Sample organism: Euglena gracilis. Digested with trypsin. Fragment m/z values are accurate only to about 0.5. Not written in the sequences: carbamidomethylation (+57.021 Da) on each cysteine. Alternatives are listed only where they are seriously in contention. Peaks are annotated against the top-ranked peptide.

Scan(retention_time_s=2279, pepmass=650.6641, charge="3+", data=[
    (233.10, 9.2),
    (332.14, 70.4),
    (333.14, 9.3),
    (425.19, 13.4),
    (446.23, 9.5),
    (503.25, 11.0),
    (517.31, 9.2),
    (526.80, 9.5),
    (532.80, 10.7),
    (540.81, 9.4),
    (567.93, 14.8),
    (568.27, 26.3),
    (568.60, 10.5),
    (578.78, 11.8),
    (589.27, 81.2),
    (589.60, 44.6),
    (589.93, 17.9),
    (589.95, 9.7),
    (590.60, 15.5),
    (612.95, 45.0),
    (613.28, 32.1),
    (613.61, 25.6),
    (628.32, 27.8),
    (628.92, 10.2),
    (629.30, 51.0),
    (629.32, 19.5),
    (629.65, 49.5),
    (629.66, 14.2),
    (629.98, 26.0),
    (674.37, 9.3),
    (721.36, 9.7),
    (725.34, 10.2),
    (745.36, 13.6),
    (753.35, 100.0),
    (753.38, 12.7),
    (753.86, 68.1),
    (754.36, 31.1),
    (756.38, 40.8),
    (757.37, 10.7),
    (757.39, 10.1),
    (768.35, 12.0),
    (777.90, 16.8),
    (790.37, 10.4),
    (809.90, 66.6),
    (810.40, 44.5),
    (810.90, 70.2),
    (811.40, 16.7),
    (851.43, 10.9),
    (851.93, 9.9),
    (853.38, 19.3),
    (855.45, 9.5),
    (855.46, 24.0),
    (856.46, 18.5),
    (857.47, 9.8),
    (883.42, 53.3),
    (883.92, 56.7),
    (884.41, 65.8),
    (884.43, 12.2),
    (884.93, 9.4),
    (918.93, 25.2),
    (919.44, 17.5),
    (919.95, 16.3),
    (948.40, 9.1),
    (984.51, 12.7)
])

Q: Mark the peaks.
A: 628.32 = y(6); 756.38 = y(7) +Q; 855.46 = y(8) +V; 984.51 = y(9) +E; 725.34 = y(13)++; 753.35 = y(14)++ +G; 809.90 = y(15)++ +I; 883.92 = y(16)++ +M(+15.99); 589.60 = y(16)+++; 918.93 = y(17)++ +A; 612.95 = y(17)+++; 332.14 = b(3) +LAM(+15.99); 853.38 = b(8); 948.40 = b(9)-H2O; 768.35 = a(7); 757.37 = y(7) 13C

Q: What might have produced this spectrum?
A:
1. LAM(+15.99)IGM(+15.99)FGLEVQSHVTGK [0.99]

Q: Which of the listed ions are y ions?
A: y6, y7, y8, y9, y13, y14, y15, y16 and y17.

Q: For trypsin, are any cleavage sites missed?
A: Missed cleavages: none.

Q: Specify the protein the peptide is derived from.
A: Chloroplast light-harvesting complex I protein Lhca1 (A4QPI5), residues 852 to 869 (not unique: other genes encoding it, 2).

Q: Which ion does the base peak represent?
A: The peak at m/z 753.35 is the ion y(14)++, which here means the last 14 residues (GMFGLEVQSHVTGK), charge 2+.